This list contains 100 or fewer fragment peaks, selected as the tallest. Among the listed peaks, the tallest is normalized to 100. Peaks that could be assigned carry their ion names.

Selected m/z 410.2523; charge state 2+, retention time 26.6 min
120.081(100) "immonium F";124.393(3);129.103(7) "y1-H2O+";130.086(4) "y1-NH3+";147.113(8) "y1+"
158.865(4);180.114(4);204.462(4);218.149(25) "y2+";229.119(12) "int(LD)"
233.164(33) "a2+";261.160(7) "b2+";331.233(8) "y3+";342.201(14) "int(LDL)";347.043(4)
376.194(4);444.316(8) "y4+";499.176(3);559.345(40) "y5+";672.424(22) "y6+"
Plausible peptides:
1) FLDLIAK 0.99
Chemical formula: C40H66N8O10
Mass error: -0.2 ppm
Bonds covered: 6 of 6
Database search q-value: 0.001
Protein match: Acetyl-CoA synthase subunit gamma (CPZ25_018695, A0A4V1GMH0)
Protein positions: 142-148
Measured neutral mass: 818.490 Da
Residues the ladder does not order: none

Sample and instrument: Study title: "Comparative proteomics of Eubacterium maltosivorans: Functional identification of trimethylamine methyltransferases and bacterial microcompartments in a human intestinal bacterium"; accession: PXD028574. In terms of species, the sample is from Eubacterium maltosivorans. Experimental condition: material: cells; medium: basal medium with 2.5 g/L peptone and 2.5 g/L yeast extract; treatment: carnitine; dose: 20 mM; time: late exponential phase. The protein sample was treated with trypsin for digestion. Run on Orbitrap Exploris 480, fragmented with HCD.